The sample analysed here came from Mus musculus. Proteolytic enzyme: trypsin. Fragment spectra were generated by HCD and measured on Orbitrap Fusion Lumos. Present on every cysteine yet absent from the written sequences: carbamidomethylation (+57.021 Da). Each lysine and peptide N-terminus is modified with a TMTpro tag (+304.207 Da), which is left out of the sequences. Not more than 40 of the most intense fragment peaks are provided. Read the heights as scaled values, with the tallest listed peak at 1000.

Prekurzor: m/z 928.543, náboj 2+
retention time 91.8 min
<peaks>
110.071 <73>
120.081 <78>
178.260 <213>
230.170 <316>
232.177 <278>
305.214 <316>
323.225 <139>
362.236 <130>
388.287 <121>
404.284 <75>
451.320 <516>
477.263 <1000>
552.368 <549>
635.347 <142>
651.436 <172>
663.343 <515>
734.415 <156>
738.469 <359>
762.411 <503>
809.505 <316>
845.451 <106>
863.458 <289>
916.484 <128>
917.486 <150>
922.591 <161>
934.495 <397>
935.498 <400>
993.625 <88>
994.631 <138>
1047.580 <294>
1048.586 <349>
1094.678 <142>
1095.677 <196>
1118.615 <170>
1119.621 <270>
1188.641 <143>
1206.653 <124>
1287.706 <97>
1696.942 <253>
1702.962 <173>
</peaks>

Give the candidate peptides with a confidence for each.
1) GDWVTALASVTK - high

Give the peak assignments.
477.263 = b(2)+ | 552.368 = y(2)+ | 451.320 = y(1)+ | 663.343 = b(3)+ | 762.411 = b(4)+ | 935.498 = b(6)+ M+1 | 934.495 = b(6)+ | 738.469 = y(4)+ | 1048.586 = b(7)+ M+1 | 305.214 = whole tag | 809.505 = y(5)+ | 1047.580 = b(7)+ | 863.458 = b(5)+ | 651.436 = y(3)+ | 1118.615 = b(8)+ | 922.591 = y(6)+ | 734.415 = a(4)+ | 635.347 = a(3)+ | 1094.678 = y(8)+ | 362.236 = b(1)+ | 916.484 = b(6)-H2O+ | 845.451 = b(5)-H2O+ | 993.625 = y(7)+

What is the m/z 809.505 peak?
At m/z 809.505 the ion is y(5)+, which denotes the last 5 residues (ASVTK), charge 1+.

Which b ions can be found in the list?
b1, b2, b3, b4, b5, b6, b7 and b8.

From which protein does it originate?
Titin (Ttn, A2ASS6), residues 20826 to 20837.